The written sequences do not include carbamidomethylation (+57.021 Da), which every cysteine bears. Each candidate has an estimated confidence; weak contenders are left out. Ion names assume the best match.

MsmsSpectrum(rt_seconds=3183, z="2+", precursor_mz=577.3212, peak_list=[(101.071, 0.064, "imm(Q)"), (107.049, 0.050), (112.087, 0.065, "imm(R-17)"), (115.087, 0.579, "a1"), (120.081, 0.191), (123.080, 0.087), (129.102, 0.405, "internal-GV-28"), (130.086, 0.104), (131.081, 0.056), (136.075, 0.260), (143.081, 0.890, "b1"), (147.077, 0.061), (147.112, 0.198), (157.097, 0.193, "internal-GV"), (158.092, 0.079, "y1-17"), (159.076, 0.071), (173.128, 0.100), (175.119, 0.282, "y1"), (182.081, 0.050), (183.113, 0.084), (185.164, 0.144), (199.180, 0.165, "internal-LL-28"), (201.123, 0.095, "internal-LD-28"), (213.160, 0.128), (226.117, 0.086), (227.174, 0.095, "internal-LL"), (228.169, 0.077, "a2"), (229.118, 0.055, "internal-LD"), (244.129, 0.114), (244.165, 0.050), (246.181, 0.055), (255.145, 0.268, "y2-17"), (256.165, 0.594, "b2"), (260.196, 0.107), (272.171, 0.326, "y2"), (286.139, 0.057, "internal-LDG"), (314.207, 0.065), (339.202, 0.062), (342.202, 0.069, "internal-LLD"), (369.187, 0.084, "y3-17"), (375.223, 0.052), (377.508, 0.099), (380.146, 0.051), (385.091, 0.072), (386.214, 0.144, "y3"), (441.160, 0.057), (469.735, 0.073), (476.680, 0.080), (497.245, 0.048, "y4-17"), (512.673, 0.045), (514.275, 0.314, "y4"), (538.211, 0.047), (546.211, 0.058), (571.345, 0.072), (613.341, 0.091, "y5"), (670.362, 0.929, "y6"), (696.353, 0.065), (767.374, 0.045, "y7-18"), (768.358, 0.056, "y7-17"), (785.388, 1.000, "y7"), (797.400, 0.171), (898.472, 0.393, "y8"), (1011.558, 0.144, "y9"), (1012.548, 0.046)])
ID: (+43.01)-VLLDGVQNPR
Est. probability: 90%
Close rivals: none close
Modified residues: carbamylation on the N-terminus; Theoretical neutral mass: 1152.6251 Da; Error: +2.4 ppm; Cleavages seen: 9 of 9; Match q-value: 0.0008; Taxon: Homo sapiens; Precursor neutral mass: 1152.628 Da; Order not shown by the fragments: none

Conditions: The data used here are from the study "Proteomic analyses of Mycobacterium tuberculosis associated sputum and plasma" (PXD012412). Organisms in this study: Mycobacterium tuberculosis and Homo sapiens. Sample details: material: blood plasma; extract: FASP tryptic digest. Protease: trypsin. MS/MS on Q Exactive, fragmentation by HCD.